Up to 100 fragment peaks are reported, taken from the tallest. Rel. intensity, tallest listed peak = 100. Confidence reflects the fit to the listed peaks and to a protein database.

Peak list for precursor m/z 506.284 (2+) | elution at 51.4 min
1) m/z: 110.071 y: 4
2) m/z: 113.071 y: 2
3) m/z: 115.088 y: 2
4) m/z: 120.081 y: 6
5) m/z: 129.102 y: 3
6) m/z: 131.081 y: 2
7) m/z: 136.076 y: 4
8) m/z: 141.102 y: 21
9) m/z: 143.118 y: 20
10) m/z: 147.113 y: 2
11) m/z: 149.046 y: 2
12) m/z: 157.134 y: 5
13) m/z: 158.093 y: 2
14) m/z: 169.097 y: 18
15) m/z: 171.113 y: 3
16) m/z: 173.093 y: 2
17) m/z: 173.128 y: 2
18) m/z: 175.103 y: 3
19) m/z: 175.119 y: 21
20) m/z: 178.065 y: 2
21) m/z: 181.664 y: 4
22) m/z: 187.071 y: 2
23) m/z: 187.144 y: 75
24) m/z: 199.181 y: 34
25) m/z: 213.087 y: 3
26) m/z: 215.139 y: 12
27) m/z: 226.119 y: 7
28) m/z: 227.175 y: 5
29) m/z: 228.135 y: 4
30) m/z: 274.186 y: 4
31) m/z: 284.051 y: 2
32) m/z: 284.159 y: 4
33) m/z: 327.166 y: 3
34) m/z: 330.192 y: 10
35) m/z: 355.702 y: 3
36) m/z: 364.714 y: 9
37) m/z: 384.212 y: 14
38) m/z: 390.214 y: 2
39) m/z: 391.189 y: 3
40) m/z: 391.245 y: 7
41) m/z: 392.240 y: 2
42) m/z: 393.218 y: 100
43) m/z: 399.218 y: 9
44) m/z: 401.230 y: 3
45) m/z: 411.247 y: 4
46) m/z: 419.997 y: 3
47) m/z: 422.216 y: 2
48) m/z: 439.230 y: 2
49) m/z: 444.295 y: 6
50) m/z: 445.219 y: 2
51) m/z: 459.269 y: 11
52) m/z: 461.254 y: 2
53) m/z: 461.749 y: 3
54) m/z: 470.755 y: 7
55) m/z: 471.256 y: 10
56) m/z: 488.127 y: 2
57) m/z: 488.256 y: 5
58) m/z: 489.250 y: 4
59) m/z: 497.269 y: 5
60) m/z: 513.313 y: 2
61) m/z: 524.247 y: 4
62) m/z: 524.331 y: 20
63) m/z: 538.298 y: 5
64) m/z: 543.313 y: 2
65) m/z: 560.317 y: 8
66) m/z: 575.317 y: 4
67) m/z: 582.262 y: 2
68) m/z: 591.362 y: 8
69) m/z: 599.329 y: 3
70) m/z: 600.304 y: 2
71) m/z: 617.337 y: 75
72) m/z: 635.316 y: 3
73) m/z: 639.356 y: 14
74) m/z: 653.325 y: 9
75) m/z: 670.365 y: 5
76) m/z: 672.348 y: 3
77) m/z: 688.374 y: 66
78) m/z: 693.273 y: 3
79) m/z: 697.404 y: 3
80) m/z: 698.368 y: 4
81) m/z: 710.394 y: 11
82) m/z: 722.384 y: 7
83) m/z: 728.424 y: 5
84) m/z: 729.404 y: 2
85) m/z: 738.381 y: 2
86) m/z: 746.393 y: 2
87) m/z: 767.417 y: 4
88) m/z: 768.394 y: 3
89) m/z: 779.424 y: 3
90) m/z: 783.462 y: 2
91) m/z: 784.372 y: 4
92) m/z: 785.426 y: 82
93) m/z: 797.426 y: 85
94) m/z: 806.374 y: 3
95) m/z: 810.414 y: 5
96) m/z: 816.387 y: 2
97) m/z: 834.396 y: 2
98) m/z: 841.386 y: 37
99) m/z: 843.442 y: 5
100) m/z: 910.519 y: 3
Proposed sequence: TLSADLHVR
Probability: 0.99
Also possible: none close
Modified residues: none | Formula: C43H74N14O14 | Backbone bonds with an ion: 8 of 8 | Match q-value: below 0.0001 | Source protein: PhoH-like protein (Rv2368c, P9WIA3) | Protein positions: 49-57 | Protein's organism: Mycobacterium tuberculosis | Measured neutral mass: 1010.553 Da | Order taken from the database: none
Marked peaks: imm(H) 110.071, y1-NH3 158.093, y1 175.119, a2 187.144, b2 215.139, y2 274.186, b3-H2O 284.159, y6++ 355.702, y7-H2O++ 390.214, y7++ 399.218, y3 411.247, y4 524.331, y5 639.356, y6 710.394, b7 738.381, y7-H2O 779.424, y7 797.426, y8 910.519
Probably mixed in: AVGMDVYTR/2 at m/z 506.25, with b2 171.113, b3 228.135, y3 439.230, y4 538.298, y5 653.325, y6 784.372, y7 841.386

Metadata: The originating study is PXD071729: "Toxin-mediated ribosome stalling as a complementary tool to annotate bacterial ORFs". This sample is of Mycobacterium tuberculosis H37Rv origin. Protein digestion was performed with trypsin. Mass spectrometer: Orbitrap Eclipse.